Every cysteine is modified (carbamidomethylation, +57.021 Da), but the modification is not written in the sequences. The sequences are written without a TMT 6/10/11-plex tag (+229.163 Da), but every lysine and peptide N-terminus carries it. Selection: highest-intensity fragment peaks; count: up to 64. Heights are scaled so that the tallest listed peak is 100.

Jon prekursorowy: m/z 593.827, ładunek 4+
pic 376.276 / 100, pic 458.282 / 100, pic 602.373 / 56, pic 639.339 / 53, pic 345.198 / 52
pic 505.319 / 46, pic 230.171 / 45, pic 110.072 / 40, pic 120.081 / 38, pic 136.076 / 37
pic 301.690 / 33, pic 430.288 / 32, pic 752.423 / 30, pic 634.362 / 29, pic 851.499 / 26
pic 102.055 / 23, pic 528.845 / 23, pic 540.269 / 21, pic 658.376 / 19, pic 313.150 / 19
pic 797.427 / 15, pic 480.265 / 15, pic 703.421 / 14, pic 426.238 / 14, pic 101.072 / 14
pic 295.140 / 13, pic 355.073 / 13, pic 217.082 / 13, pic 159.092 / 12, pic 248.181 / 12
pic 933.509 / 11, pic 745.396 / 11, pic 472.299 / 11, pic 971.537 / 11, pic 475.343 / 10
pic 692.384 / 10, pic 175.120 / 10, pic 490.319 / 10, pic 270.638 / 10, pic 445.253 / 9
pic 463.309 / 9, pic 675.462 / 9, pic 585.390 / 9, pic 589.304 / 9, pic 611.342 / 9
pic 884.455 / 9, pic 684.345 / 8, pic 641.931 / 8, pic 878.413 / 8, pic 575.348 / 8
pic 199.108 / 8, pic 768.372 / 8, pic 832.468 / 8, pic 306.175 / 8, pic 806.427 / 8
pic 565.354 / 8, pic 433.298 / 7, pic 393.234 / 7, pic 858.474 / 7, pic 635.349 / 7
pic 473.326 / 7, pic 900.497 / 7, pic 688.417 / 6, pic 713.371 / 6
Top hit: YM(ox)VLVPSQLYTETPEK [near certain]
PTMs: oxidation on M2
Molecular formula: C103[13C]8H176N20[15N]2O32S
Monoisotopic mass: 2371.2751 Da
Share of listed intensity explained: 47%
Cleavages seen: 11 of 15
Observed mass: 2371.279 Da
Interpreted peaks:
| m/z | ion |
|---|---|
| 101.072 | imm. Q |
| 102.055 | imm. E |
| 136.076 | imm. Y |
| 230.171 | tag ion |
| 295.140 | PSQ-H2O internal |
| 301.690 | y3++ |
| 313.150 | PSQ internal |
| 376.276 | y1 |
| 393.234 | b1 |
| 426.238 | PSQL internal |
| 505.319 | y2 |
| 540.269 | b2 |
| 602.373 | y3 |
| 611.342 | a3 |
| 639.339 | b3 |
| 703.421 | y4 |
| 752.423 | b4 |
| 832.468 | y5 |
| 851.499 | b5 |
| 858.474 | y13-H2O++ |
| 933.509 | y6 |

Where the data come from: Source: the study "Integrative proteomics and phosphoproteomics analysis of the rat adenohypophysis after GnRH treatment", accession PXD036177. Origin (species): Rattus norvegicus. Sample details: material: adenohypophysis; multiplexed conditions: negative control and GnRH (gonadorelin) treated. The protease used was trypsin. The mass spectrometer used was Q Exactive HF, with HCD as the fragmentation method.